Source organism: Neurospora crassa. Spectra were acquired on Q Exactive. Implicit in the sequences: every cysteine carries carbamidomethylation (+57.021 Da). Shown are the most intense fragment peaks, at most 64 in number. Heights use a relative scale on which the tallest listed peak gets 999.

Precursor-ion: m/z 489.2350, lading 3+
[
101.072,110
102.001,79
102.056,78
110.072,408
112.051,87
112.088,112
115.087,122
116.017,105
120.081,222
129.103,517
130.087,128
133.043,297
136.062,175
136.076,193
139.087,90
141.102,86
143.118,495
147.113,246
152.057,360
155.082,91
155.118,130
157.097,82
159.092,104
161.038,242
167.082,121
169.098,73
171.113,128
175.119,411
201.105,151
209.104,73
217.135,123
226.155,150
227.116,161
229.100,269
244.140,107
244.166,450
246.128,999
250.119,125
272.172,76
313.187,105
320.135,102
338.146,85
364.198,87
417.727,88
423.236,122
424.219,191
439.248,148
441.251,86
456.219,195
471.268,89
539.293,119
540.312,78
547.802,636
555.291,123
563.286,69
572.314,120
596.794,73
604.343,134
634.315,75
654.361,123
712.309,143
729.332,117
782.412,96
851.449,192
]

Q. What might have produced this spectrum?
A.
- CISRPDVVQS[Phospho]PK (confidence 0.99)

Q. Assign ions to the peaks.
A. 101.072 is Q immonium, 112.088 is R-NH3 immonium, 129.103 is y1-H2O, 130.087 is y1-NH3, 133.043 is a1, 147.113 is y1, 157.097 is y3-H3PO4^2+, 226.155 is y2-H2O, 244.166 is y2, 246.128 is a2, 250.119 is b4-H2O^2+, 313.187 is y3-H3PO4, 441.251 is y4-H3PO4, 456.219 is internal-SRPD, 540.312 is y5-H3PO4, 547.802 is y10-H3PO4^2+, 596.794 is y10^2+, 604.343 is y11-H3PO4^2+, 712.309 is b6-NH3, 729.332 is b6, 851.449 is y8-H3PO4

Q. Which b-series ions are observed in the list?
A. b6.

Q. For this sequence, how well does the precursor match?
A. Theoretical m/z = 489.2338, thus error = +2.4 ppm.